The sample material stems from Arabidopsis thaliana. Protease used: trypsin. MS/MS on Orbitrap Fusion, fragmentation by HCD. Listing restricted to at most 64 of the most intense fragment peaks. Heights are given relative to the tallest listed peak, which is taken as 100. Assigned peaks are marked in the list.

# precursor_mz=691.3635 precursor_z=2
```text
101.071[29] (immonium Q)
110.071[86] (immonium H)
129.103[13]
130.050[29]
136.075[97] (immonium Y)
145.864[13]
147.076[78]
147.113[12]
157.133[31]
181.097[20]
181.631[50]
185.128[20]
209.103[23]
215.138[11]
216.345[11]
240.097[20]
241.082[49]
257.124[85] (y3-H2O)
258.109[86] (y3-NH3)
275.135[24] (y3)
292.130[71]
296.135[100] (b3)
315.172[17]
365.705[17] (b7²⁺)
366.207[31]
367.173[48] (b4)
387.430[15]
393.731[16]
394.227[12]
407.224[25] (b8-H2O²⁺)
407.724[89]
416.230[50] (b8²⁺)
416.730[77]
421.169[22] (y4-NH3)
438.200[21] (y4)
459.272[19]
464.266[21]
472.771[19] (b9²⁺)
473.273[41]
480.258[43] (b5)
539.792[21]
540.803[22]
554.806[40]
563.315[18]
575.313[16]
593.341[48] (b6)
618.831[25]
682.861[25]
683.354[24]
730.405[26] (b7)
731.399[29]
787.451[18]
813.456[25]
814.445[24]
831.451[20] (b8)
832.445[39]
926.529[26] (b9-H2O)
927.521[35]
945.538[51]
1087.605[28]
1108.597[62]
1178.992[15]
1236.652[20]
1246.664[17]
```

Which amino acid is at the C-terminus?
Alanine, i.e. A.

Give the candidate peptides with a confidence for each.
TGHALLHTLYGQA
Chance of being right: 0.98

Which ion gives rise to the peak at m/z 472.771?
That peak, m/z 472.771, is b9²⁺: the first 9 residues (TGHALLHTL), charge 2+.